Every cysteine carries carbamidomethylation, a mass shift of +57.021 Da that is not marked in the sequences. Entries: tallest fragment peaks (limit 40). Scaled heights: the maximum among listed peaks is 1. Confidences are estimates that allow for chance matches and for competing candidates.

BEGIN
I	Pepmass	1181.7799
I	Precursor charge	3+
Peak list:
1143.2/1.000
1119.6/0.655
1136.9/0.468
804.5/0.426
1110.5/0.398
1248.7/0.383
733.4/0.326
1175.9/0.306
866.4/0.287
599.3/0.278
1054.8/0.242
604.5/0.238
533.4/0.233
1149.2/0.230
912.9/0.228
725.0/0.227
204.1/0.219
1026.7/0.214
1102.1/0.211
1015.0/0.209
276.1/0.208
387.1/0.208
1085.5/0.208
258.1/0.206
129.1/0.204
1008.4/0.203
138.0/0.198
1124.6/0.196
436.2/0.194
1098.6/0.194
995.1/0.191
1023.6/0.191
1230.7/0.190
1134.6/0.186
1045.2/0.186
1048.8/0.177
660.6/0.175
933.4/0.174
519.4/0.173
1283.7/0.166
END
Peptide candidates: unidentified
Measured neutral mass: 3542.318 Da

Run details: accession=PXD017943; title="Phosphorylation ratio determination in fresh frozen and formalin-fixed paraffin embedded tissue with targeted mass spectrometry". The sample analysed here came from Homo sapiens. Recorded for this sample: material: fresh frozen brain tissue; clinical group: glioblastoma multiforme. MS used: Orbitrap Fusion Lumos. The fragment scans are low resolution (about ±0.5 m/z).